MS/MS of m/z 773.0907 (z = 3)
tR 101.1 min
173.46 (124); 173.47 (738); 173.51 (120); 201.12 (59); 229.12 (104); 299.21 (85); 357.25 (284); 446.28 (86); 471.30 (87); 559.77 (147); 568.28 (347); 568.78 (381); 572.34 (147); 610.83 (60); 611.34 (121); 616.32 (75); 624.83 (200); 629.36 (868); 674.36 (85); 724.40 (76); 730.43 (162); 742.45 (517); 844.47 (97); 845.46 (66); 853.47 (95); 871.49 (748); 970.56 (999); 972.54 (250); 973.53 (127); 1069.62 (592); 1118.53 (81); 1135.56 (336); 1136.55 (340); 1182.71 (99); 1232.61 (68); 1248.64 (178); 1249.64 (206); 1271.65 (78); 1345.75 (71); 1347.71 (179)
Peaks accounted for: 357.25 [y3 +PLK]; 471.30 [y4 +N]; 572.34 [y5 +T]; 629.36 [y6 +G]; 742.45 [y7 +L]; 871.49 [y8 +E]; 970.56 [y9 +V]; 1069.62 [y10 +V]; 1182.71 [y11 +I]; 1345.75 [y12 +M(diox)]; 299.21 [b3 +KAV]; 446.28 [b4 +F]; 730.43 [b7 +NGL]; 844.47 [b8 +N]; 1135.56 [b10 +QM(diox)]; 568.28 [b10++]; 1248.64 [b11 +I]; 624.83 [b11++]; 1347.71 [b12 +V]; 674.36 [b12++]; 853.47 [y8-H2O]; 1118.53 [b10-NH3]; 559.77 [b10-NH3++]; 616.32 [b11-NH3++]; 201.12 [int. VE-CO]; 229.12 [int. VE]; 568.78 [b10++ M+1]; 1136.55 [b10 M+1]; 1249.64 [b11 M+1]
First choice: KAVFNGLNQM(diox)IVVELGTNPLK
How sure: fairly confident, 90%
Alternatives: -
Mods: dioxidation on M10; Elemental formula: C103H173N27O31S; Share of listed intensity explained: 81%; Bonds covered: 14 of 20; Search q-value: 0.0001; Neutral mass: 2316.250 Da

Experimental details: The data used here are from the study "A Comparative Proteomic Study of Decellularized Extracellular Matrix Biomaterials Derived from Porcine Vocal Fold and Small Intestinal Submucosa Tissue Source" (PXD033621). Biological source: Sus scrofa. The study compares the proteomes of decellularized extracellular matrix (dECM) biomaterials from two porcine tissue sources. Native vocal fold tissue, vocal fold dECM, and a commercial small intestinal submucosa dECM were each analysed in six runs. Sample details: material: small intestinal submucosa; treatment: decellularized (commercial). For digestion, trypsin was used. Measurements were performed with Orbitrap Fusion as the instrument.